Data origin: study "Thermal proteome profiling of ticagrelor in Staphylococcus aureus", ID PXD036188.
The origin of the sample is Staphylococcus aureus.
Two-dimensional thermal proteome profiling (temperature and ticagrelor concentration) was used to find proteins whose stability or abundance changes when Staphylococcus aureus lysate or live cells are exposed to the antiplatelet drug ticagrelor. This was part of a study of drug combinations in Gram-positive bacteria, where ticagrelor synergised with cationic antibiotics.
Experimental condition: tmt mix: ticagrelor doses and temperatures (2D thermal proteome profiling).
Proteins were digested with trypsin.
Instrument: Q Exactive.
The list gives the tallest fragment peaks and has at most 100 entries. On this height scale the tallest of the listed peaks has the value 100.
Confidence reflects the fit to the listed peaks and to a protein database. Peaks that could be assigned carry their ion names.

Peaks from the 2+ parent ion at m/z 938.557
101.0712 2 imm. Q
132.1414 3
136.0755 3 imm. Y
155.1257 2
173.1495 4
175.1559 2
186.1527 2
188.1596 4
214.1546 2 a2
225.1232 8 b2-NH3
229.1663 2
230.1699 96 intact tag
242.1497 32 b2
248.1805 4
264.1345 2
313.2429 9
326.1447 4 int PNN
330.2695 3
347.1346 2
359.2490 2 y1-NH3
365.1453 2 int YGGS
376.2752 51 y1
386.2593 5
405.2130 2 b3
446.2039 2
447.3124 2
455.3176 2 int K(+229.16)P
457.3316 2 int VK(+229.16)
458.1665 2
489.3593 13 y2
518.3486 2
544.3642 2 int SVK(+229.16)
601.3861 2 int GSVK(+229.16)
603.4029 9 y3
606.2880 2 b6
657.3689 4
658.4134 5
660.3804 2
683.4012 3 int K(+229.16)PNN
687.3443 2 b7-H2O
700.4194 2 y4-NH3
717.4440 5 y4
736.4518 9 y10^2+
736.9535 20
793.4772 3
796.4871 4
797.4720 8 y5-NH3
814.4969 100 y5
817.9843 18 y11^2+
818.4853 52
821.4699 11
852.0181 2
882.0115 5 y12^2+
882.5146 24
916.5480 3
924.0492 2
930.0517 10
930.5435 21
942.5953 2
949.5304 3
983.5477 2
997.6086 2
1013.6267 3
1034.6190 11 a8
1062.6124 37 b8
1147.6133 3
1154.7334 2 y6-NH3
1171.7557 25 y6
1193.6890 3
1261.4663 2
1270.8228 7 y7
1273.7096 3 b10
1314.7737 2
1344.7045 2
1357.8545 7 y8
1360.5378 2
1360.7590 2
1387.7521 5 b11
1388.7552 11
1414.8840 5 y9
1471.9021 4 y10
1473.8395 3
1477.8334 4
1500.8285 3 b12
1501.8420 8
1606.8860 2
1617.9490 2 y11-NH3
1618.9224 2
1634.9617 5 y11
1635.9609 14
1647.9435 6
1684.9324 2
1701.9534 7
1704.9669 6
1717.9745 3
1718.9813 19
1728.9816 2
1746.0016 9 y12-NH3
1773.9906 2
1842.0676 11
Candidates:
1. IQYGGSVK(+229.16)PNNIK(+229.16) | firm
Mods: a TMT 6/10/11-plex tag on K8 and a TMT 6/10/11-plex tag on K13
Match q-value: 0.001
Measured neutral mass: 1875.099 Da
Order taken from the database: none